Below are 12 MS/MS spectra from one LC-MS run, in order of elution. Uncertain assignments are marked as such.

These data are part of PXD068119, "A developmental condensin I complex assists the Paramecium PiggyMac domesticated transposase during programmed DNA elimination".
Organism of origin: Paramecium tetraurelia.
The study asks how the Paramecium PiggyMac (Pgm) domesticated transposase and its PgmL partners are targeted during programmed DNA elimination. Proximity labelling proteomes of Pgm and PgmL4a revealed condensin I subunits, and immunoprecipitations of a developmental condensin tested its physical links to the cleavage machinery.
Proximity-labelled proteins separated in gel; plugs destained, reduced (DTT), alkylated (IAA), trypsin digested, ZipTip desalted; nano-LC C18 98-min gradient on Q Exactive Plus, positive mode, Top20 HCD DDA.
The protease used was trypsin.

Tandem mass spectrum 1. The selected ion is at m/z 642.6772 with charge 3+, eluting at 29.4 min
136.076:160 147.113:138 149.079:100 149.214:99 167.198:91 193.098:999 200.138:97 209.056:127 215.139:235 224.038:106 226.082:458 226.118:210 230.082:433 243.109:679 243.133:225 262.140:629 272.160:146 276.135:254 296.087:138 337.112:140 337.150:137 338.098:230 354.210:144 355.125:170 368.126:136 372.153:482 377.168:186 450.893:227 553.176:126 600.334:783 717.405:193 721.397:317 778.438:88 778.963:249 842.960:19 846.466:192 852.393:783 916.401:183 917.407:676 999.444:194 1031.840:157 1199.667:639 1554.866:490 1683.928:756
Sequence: NQEIIEPQKEVLKDDK
Estimated confidence: 99%
Next best: none found
Protein: Uncharacterized protein (GSPATT00013589001, A0D525)
Protein positions: 288-303
Fragment ions: y10++ 600.334, y14+ 1683.928, b2+ 243.109, y10+ 1199.667, y2+ 262.140, y13+ 1554.866, b3+ 372.153, b2-NH3+ 226.082, y12++ 721.397, internal EI-CO 215.139, internal EI 243.133, internal PQ 226.118, y6+ 717.405, y7+ 846.466, y3+ 377.168, b3-NH3+ 355.125, y1+ 147.113

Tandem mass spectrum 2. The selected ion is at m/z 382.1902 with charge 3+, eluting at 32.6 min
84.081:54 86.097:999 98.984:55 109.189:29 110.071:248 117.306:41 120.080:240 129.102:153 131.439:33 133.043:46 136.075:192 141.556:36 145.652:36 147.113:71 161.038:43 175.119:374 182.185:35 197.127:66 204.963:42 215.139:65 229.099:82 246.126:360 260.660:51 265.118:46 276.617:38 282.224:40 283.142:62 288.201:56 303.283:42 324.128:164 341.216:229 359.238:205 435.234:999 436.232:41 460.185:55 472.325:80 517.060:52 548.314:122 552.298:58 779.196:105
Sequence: C(cam)IADHIPYR
Estimated confidence: 75%
Next best: none found
Fragment ions: y3+ 435.234, immonium L/I 86.097, y1+ 175.119, a2+ 246.126, immonium H 110.071, immonium Y 136.075, internal ADH 324.128, y4+ 548.314, b4+ 460.185, a1+ 133.043

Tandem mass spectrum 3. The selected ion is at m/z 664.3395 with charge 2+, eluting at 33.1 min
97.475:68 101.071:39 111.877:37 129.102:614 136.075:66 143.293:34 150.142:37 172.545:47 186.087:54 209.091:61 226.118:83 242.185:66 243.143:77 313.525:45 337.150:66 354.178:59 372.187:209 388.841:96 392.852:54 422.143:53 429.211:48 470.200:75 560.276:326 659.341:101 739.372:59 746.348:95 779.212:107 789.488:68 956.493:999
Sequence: NKEPIYLC(cam)YK
Estimated confidence: 75%
Next best: none found
Fragment ions: y7+ 956.493, y1-H2O+ 129.102, b3+ 372.187, y5+ 746.348, b2-NH3+ 226.118, b2+ 243.143, y3+ 470.200, immonium Y 136.075, b3-H2O+ 354.178

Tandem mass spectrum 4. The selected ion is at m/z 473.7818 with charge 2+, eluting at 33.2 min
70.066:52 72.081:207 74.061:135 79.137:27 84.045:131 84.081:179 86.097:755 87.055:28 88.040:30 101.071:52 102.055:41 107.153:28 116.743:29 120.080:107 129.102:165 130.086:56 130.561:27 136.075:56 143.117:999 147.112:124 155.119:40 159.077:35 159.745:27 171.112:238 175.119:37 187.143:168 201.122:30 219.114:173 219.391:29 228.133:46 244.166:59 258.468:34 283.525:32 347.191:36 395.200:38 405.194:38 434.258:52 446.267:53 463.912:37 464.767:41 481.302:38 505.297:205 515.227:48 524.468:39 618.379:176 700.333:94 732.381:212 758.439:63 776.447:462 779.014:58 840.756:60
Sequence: GLGTIASTVK
Estimated confidence: 95%
Next best: none found
Fragment ions: a2+ 143.117, immonium L/I 86.097, y8+ 776.447, b2+ 171.112, immonium V 72.081, y5+ 505.297, immonium K-NH3 84.081, y6+ 618.379, y1-H2O+ 129.102, immonium T 74.061, y1+ 147.112, y8-H2O+ 758.439, y1-NH3+ 130.086, y4+ 434.258, b3+ 228.133, internal GT 159.077, internal TV 201.122

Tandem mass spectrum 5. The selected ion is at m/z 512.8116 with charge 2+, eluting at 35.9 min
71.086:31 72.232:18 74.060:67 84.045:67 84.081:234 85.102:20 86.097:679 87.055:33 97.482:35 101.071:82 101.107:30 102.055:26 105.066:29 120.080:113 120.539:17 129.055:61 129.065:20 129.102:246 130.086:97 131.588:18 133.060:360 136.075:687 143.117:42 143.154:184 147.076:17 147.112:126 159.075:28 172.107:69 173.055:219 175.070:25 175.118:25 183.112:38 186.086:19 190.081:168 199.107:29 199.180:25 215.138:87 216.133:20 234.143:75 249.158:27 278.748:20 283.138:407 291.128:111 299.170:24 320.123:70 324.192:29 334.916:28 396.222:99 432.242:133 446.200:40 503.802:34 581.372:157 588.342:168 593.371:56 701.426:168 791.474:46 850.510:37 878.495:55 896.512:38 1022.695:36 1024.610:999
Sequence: (pyro)-QVLIRPTSK
Estimated confidence: 75%
Next best: none found
Fragment ions: parent+ 1024.610, immonium L/I 86.097, y1-H2O+ 129.102, immonium K-NH3 84.081, y5+ 588.342, y6+ 701.426, y4+ 432.242, y1+ 147.112, y1-NH3+ 130.086, immonium Q 101.071, y2+ 234.143, immonium T 74.060, a1+ 84.045, b5+ 593.371, b8+ 878.495, b7+ 791.474, a2+ 183.112, a8+ 850.510, parent-H2O++ 503.802, immonium K 101.107, b3+ 324.192, y2-H2O+ 216.133

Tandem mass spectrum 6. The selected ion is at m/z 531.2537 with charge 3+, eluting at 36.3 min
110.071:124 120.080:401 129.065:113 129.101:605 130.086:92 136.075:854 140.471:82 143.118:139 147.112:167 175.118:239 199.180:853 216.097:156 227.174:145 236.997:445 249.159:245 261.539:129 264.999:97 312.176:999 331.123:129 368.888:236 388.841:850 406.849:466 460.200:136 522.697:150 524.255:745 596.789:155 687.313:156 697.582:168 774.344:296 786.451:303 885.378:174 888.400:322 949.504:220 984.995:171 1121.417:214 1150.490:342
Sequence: LISQDFNSYPDHR
Estimated confidence: 98%
Next best: none found
Protein: Exportin-1 C-terminal domain-containing protein (GSPATT00013367001, A0D4D4)
Protein positions: 358-370
Fragment ions: y2+ 312.176, immonium Y 136.075, a2+ 199.180, y4+ 524.255, immonium F 120.080, y9+ 1150.490, y7+ 888.400, y6+ 774.344, y1+ 175.118, internal SQ 216.097, y5+ 687.313, b2+ 227.174, internal SQD 331.123, immonium H 110.071

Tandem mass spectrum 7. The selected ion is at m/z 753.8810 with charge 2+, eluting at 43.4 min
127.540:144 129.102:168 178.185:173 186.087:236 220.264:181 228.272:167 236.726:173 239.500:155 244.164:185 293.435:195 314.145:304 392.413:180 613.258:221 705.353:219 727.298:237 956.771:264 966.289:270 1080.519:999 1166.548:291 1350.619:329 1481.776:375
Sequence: GQQISTFLGNNEAK
Estimated confidence: 60%
Next best: none found
Fragment ions: y10+ 1080.519, b3+ 314.145, b2+ 186.087, y1-H2O+ 129.102

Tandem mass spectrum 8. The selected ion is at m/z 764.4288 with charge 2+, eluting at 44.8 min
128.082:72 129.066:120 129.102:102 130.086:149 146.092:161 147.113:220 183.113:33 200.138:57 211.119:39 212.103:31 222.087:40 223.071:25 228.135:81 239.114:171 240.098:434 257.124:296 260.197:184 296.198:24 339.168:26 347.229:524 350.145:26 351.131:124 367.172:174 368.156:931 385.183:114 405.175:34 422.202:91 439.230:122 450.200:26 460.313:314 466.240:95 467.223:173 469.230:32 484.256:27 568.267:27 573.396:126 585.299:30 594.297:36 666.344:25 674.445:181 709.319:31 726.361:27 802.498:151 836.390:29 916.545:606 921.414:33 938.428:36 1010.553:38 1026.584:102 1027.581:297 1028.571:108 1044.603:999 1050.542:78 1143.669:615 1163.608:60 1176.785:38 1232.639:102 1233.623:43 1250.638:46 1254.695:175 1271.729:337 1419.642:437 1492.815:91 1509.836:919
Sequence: QQQVQNQTLLSLK
Estimated confidence: 99%
Next best: none found
Protein: SH2 domain-containing protein (GSPATT00016879001, A0DHH5)
Protein positions: 173-185
Fragment ions: y9+ 1044.603, b3-NH3+ 368.156, y10+ 1143.669, y8+ 916.545, y3+ 347.229, b2-NH3+ 240.098, y11+ 1271.729, y4+ 460.313, y9-NH3+ 1027.581, b2+ 257.124, y1+ 147.113, y2+ 260.197, y6+ 674.445, y11-NH3+ 1254.695, b3-H2O+ 367.172, b4-NH3+ 467.223, b2-H2O+ 239.114, y7+ 802.498, y1-NH3+ 130.086, y5+ 573.396, b3+ 385.183, y1-H2O+ 129.102, y9-H2O+ 1026.584, b4-H2O+ 466.240, internal QV 228.135, b10-H2O+ 1163.608, internal QV-CO 200.138, b11-H2O+ 1250.638, b5-H2O+ 594.297, b8-NH3+ 938.428, b6-NH3+ 709.319, b4+ 484.256

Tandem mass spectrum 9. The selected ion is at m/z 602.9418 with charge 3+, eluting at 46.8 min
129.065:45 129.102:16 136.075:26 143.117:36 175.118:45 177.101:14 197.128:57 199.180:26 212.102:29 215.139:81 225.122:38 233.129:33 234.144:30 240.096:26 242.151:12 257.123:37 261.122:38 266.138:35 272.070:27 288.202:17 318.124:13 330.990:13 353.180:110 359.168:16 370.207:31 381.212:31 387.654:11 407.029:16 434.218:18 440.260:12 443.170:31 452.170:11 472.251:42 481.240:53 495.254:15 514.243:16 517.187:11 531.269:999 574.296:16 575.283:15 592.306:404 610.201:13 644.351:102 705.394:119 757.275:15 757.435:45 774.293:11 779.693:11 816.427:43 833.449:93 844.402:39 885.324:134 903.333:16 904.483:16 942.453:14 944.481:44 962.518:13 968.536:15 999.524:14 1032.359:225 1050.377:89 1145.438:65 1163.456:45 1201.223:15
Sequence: EC(cam)SNHFQM(ox)LIPVC(cam)R
Estimated confidence: 90%
Next best: none found
Fragment ions: y4+ 531.269, b8-H2O+ 1032.359, b7-H2O+ 885.324, y5+ 644.351, b8+ 1050.377, b9-H2O+ 1145.438, internal PV 197.128, b9+ 1163.456, y1+ 175.118, y6+ 757.435, y4++ 266.138, b7-H2O++ 443.170, b2-H2O+ 272.070, y3+ 434.218, y4-NH3+ 514.243, b7+ 903.333, y8-CH4SO+ 968.536, b6-H2O+ 757.275, y2-NH3+ 318.124, b5-H2O+ 610.201, b7++ 452.170

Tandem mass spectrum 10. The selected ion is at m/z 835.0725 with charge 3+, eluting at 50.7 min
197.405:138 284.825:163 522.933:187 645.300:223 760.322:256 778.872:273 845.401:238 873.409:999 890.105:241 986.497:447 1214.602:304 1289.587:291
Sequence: KNDC(cam)ELILIDPQDDSDIKPM(ox)K
Estimated confidence: 60%
Next best: none found
Fragment ions: b7+ 873.409, b8+ 986.497, b10+ 1214.602, y11+ 1289.587, b6+ 760.322, y11++ 645.300

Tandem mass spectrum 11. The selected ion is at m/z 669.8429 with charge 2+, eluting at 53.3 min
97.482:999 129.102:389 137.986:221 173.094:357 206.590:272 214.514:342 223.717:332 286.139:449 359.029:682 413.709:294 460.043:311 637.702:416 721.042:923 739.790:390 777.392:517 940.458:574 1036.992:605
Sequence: LGDLYIESVDSK
Estimated confidence: 90%
Next best: none found
Protein: Ataxin-3 homolog (GSPATT00016962001, A0DHQ8)
Protein positions: 82-93
Fragment ions: y8+ 940.458, y7+ 777.392, b3+ 286.139, y1-H2O+ 129.102

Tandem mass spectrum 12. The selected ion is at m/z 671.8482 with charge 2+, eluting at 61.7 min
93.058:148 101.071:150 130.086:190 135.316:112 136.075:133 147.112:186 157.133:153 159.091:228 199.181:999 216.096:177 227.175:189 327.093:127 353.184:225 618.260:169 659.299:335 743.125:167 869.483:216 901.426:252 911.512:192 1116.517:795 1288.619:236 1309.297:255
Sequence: LLSQEIFDYSK
Estimated confidence: 85%
Next best: none found
Protein: Importin N-terminal domain-containing protein (GSPATT00013368001, A0D4D5)
Protein positions: 176-186
Fragment ions: a2+ 199.181, y9+ 1116.517, y5+ 659.299, y7+ 901.426, y1-NH3+ 130.086, b2+ 227.175, y1+ 147.112, internal SQ 216.096, immonium Q 101.071, immonium Y 136.075